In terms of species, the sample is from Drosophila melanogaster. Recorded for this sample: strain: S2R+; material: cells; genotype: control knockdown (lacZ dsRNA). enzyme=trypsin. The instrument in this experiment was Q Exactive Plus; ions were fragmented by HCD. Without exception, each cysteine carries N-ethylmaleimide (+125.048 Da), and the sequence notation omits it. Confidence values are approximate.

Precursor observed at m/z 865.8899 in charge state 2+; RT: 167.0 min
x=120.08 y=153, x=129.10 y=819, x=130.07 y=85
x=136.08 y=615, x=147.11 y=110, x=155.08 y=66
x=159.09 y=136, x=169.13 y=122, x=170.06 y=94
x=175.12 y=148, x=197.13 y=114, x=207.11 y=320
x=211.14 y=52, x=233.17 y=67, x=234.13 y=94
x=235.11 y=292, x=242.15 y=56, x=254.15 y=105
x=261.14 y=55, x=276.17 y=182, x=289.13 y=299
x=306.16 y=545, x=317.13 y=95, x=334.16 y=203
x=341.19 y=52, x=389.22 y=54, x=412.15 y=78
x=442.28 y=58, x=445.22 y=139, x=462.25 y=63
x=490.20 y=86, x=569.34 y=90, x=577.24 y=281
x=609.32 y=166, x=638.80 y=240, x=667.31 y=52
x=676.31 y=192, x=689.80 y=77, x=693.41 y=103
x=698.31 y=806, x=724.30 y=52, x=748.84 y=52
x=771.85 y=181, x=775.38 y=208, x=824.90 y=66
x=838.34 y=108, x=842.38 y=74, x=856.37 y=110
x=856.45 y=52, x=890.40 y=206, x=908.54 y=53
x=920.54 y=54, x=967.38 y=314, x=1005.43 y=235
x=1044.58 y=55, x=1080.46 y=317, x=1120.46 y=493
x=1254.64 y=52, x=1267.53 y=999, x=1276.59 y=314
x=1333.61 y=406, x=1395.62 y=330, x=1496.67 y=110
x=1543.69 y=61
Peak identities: 129.10: y1-H2O, 136.08: imm(Y), 1333.61: y11, 207.11: a2, 1080.46: y8, 967.38: y7, 1276.59: y10, 235.11: b2, 638.80: y10^2, 120.08: imm(F), 147.11: y1, 1496.67: y12, 838.34: y6, 254.15: internal GPV, 490.20: y3, 667.31: y11^2, 748.84: y12^2, 724.30: y5
Likeliest peptide: AYYGPVIENFSCDK
Confidence: secure
Competing matches: nothing close
Mods: only the fixed ones | Monoisotopic mass: 1729.7658 Da | Precursor mass error: -0.3 ppm | Matched intensity: 36% | Cleavages seen: 9 of 13 | Precursor neutral mass: 1729.765 Da | Order not fixed by the main ion series: A1-Y2, P5-V6, F10-S11, C12-D13